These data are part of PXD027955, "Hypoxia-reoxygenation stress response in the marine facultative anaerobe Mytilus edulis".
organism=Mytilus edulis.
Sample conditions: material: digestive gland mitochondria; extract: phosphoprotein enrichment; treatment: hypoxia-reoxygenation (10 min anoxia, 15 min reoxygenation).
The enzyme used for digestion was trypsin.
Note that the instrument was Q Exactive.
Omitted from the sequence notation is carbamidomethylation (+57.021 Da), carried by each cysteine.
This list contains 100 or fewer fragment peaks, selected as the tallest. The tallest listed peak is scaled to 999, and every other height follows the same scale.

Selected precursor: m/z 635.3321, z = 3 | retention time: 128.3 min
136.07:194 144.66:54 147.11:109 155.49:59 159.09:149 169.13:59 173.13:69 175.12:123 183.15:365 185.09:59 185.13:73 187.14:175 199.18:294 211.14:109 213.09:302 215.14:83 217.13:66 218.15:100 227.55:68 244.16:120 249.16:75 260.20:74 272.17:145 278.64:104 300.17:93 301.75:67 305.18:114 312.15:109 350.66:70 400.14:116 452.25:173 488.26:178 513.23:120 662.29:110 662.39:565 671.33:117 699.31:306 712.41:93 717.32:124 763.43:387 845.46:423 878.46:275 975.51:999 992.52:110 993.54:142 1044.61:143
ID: WISDNTIVPDTPLFSAK
Conf.: almost certain, 99%
Modifications: none | Chemical formula: C88H134N20O27 | Explained intensity: 63% | Backbone bonds with an ion: 10 of 16 | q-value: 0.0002 | Order not fixed by the main ion series: W1-I2, S3-T6, I7-V8, P12-L13
Peak assignments: 147.11 is y_1, 159.09 is imm W, 183.15 is int(PL-CO), 185.09 is int(PD-CO), 187.14 is int(TI-CO), 211.14 is int(PL), 213.09 is int(PD), 215.14 is int(TI), 218.15 is y_2, 272.17 is a_2, 300.17 is b_2, 305.18 is y_3, 312.15 is int(VPD), 452.25 is y_4, 488.26 is y_9++, 662.39 is y_6, 699.31 is b_6-H2O, 717.32 is b_6, 763.43 is y_7, 878.46 is y_8, 975.51 is y_9